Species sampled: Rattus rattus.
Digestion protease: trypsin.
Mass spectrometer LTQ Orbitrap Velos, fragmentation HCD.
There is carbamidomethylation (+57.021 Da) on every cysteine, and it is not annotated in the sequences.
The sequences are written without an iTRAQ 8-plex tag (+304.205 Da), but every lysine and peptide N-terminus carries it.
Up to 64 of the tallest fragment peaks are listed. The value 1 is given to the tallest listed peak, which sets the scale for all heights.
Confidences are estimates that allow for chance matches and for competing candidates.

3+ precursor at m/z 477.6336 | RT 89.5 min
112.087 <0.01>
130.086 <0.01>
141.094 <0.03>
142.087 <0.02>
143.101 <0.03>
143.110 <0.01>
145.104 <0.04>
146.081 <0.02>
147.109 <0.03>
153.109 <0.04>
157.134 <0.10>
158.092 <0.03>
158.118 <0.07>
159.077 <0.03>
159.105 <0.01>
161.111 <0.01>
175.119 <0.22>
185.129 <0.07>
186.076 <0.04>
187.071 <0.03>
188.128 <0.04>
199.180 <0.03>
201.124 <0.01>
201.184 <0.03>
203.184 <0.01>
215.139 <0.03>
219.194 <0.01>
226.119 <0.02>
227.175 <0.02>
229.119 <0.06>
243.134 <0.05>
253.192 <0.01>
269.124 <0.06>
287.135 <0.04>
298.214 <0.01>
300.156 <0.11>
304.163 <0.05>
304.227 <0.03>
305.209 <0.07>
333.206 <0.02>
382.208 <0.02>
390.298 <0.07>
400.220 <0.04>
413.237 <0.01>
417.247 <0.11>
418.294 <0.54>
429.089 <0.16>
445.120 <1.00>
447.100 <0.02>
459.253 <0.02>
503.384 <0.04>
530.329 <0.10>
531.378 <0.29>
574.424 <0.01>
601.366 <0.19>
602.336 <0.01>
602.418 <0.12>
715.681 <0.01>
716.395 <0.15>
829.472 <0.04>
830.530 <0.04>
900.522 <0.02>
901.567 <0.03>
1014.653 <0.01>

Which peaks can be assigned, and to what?
175.12 y1 +R; 304.16 y2 +E; 417.25 y3 +L; 530.33 y4 +L; 601.37 y5 +A; 716.40 y6 +D; 829.47 y7 +L; 900.52 y8 +A; 418.29 b1 +L; 531.38 b2 +L; 602.42 b3 +A; 830.53 b5 +LD; 901.57 b6 +A; 1014.65 b7 +L; 158.09 y1-NH3; 287.14 y2-NH3; 400.22 y3-NH3; 390.30 a1; 503.38 a2; 574.42 a3; 157.13 int LA-CO; 159.08 int DA-CO; 185.13 int LA; 187.07 int DA; 199.18 int LL-CO; 201.12 int LD-CO; 215.14 int LE-CO; 227.18 int LL; 229.12 int LD; 243.13 int LE; 298.21 int LAL; 300.16 int ALD; 413.24 int LALD; 112.09 immonium R-NH3; 305.21 intact tag

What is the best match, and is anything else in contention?
1) LLALDALLER	99%